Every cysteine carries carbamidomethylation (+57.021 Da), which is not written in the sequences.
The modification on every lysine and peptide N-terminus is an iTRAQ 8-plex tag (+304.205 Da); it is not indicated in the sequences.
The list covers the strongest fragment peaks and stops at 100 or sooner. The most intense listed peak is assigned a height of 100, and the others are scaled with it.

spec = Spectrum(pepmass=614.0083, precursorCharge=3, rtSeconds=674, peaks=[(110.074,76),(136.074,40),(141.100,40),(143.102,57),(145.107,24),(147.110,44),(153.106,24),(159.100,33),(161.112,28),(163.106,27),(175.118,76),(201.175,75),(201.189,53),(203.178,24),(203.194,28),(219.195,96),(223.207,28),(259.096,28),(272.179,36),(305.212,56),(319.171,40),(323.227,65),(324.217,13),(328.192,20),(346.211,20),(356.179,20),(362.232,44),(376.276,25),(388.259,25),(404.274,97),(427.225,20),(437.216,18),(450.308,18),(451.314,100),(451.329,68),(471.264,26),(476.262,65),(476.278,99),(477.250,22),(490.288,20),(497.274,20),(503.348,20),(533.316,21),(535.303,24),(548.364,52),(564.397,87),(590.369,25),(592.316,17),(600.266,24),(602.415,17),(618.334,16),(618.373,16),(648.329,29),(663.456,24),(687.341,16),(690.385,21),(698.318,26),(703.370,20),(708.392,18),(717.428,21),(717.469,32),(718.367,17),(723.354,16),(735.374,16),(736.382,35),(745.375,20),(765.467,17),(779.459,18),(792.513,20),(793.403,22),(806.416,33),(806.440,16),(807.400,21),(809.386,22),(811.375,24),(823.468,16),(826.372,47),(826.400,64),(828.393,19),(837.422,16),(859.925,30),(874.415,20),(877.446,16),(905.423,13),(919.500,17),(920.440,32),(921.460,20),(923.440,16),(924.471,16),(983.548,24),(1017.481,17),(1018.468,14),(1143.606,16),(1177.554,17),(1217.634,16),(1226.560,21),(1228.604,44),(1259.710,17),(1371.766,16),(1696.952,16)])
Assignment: VEDSANQEVLK
P(correct): 0.90
Formula: C65[13C]14H134N20[15N]2O27 | Calculated mass: 1839.0199 Da | Error: -9.1 ppm | Matched intensity: 17% | Bond coverage: 9 of 10 | Order not fixed by the main ion series: D3-S4
Fragment annotation: 305.212 tag ion, 376.276 a1, 404.274 b1, 451.314 y1, 533.316 b2, 564.397 y2, 663.456 y3, 735.374 b4, 792.513 y4, 806.416 b5, 920.440 b6, 1177.554 b8

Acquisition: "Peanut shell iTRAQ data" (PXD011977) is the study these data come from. Source organism: Arachis hypogaea. Proteins were cut into peptides with trypsin. Data were collected on TripleTOF 5600.